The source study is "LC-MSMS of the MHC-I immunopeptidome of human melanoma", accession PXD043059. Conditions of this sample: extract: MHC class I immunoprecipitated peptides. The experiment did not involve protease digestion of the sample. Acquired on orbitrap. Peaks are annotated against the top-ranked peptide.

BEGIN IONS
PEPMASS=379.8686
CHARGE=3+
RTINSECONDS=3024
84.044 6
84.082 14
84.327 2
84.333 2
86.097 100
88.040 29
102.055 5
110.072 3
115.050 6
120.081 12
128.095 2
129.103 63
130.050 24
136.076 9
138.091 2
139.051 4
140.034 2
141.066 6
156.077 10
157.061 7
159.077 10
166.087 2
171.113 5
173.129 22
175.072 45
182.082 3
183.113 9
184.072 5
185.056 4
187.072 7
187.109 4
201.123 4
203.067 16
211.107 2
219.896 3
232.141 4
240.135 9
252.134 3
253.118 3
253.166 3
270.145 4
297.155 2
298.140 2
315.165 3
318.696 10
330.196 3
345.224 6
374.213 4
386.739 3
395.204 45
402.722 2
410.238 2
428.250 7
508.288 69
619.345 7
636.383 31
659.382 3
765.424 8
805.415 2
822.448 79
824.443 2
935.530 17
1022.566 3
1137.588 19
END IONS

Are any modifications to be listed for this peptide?
Nope.

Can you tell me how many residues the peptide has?
Number of residues: 10.

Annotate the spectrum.
y1+ at 182.082, y3+ at 395.204, y4+ at 508.288, y5+ at 636.383, y5++ at 318.696, y6+ at 765.424, y7+ at 822.448, y8+ at 935.530, y9+ at 1022.566, b2+ at 203.067, y6-H2O++ at 374.213, y7-NH3+ at 805.415, y7-H2O++ at 402.722, b2-H2O+ at 185.056, b3-H2O+ at 298.140, a1+ at 88.040, a2+ at 175.072, precursor+ at 1137.588, int. GE-CO at 159.077, int. IG at 171.113, int. SI-CO at 173.129, int. SI-H2O at 183.113, int. GE at 187.072, int. SI at 201.123, int. GEK-H2O at 297.155, int. GEK at 315.165, int. IGEK at 428.250, E-H2O immonium at 84.044, K-NH3 immonium at 84.082, L/I immonium at 86.097, E immonium at 102.055, Y immonium at 136.076

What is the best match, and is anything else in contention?
DSIGEKLGRY
Estimated confidence: secure